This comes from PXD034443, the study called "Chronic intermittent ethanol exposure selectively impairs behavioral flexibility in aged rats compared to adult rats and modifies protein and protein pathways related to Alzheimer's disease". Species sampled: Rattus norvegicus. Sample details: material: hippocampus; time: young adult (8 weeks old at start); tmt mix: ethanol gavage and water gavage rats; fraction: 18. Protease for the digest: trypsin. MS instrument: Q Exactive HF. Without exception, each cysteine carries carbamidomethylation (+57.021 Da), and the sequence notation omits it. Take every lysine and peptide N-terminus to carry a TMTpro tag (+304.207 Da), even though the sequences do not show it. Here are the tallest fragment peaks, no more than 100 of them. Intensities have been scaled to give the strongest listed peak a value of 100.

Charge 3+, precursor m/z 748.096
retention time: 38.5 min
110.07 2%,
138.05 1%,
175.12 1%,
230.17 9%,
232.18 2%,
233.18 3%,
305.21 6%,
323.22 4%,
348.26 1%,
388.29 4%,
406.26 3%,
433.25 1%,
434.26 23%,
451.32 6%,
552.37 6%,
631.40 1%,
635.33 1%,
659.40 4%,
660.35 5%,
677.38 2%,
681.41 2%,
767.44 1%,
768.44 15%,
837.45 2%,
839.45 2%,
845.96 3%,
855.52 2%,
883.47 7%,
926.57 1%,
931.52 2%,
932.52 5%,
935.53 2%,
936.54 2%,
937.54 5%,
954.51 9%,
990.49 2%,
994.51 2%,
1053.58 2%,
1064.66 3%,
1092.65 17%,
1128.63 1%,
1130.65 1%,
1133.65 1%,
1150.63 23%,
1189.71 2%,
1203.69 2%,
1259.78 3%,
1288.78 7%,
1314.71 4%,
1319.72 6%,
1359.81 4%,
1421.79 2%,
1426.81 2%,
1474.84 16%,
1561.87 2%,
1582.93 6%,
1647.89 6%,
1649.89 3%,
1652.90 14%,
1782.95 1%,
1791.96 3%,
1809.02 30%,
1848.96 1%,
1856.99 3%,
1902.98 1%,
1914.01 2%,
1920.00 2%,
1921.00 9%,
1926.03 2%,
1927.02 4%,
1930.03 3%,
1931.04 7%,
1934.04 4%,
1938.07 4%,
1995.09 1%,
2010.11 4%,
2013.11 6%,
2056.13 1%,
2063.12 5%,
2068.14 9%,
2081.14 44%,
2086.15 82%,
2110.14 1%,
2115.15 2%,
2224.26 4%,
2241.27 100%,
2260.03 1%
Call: EPEKPVADSETK (prob. 99%)
Calculated monoisotopic mass: 2241.2674 Da | Intensity explained: 34% | Bond coverage: 10 of 11 | Protein match: Excitatory amino acid transporter 1 (Slc1a3, P24942) | Taxon: Rattus norvegicus
Assignments: 305.21 (cleaved tag), 406.26 (a1), 434.26 (b1), 451.32 (y1), 552.37 (y2), 659.40 (PEK internal), 660.35 (b3), 681.41 (y3), 768.44 (y4), 837.45 (b10-NH3 2+), 845.96 (b10 2+), 855.52 (PEKPV internal), 883.47 (y5), 926.57 (PEKPVA internal), 954.51 (y6), 1053.58 (y7), 1064.66 (a4), 1092.65 (b4), 1150.63 (y8), 1189.71 (b5), 1288.78 (b6), 1359.81 (b7), 1474.84 (b8), 1561.87 (b9), 1582.93 (y9), 1791.96 (b11), 1809.02 (y11)